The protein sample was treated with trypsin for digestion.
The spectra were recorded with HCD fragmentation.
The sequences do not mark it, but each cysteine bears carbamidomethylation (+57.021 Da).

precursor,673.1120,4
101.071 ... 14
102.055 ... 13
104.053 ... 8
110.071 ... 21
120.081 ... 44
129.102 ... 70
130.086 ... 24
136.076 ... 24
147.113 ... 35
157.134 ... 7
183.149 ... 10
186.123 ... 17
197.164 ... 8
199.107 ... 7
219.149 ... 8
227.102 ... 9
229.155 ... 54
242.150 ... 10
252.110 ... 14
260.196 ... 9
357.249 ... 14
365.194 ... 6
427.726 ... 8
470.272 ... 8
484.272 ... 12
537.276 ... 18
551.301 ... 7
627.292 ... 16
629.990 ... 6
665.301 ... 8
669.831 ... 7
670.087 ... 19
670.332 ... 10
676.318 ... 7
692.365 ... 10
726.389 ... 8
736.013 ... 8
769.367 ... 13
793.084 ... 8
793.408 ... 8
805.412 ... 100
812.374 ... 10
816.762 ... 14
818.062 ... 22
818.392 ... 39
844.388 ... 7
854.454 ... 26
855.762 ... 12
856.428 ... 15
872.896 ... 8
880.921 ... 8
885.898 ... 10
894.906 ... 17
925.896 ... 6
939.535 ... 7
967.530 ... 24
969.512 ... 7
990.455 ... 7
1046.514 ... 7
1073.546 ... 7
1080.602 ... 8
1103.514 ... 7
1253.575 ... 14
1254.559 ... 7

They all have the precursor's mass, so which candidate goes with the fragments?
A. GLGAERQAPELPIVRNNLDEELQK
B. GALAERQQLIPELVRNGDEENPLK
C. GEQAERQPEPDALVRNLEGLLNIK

The answer is GALAERQQLIPELVRNGDEENPLK, option B.

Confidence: very high, 99%
Ions assigned: y1 = 147.113; y2 = 260.196; y3 = 357.249; y6++ = 365.194; y12++ = 692.365; y14++ = 805.412; y14+++ = 537.276; y20+++ = 793.084; y21+++ = 816.762; b3 = 242.150; b7 = 726.389; b8 = 854.454; b8++ = 427.726; b9 = 967.530; b9++ = 484.272; b10 = 1080.602; y1-H2O = 129.102; y1-NH3 = 130.086; a2 = 101.071; a9 = 939.535; int. LAER = 470.272; imm(E) = 102.055